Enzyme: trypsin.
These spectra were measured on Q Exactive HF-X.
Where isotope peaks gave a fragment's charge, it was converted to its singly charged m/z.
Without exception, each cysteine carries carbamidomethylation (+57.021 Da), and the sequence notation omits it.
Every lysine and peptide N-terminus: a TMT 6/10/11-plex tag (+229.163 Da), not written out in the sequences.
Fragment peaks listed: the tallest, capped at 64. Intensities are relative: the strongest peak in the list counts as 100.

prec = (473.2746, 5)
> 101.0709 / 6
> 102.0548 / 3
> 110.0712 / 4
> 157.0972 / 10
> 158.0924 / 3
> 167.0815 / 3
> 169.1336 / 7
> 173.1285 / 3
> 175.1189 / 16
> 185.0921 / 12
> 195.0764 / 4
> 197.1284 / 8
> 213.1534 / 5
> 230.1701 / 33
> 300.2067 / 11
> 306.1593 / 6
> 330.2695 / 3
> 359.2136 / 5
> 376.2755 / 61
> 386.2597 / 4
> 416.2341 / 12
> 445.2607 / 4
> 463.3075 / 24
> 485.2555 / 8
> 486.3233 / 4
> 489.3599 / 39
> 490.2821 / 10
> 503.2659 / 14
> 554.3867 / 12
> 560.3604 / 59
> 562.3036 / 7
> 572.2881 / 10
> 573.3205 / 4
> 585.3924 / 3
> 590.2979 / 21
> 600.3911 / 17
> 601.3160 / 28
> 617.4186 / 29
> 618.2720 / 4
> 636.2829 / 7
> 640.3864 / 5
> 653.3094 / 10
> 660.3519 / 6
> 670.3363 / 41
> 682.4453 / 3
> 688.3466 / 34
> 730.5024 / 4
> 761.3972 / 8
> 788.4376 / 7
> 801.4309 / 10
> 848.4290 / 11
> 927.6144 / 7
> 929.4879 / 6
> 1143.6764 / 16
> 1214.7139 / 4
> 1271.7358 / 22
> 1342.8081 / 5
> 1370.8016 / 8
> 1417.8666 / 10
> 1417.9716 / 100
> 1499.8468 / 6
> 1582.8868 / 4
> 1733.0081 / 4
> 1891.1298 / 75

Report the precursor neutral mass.
Mass (neutral) 2361.337 Da, computed as (m/z − 1.00728) × 5.

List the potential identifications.
ADSSPVKAGVETTTPSK (99%)

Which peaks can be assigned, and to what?
376.2755 is y1, 463.3075 is y2, 560.3604 is y3, 416.2341 is b2, 503.2659 is b3, 590.2979 is b4, 1143.6764 is b7, 1214.7139 is b8, 1271.7358 is b9, 1370.8016 is b10, 1499.8468 is b11, 485.2555 is b3-18, 572.2881 is b4-18, 1582.8868 is b12-18, 562.3036 is a4, 1342.8081 is a10, 486.3233 is internal KAG, 554.3867 is internal PVK, 585.3924 is internal VKAG, 682.4453 is internal PVKAG, 102.0548 is imm E, 230.1701 is tag ion

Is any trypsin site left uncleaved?
1 skipped, after K7.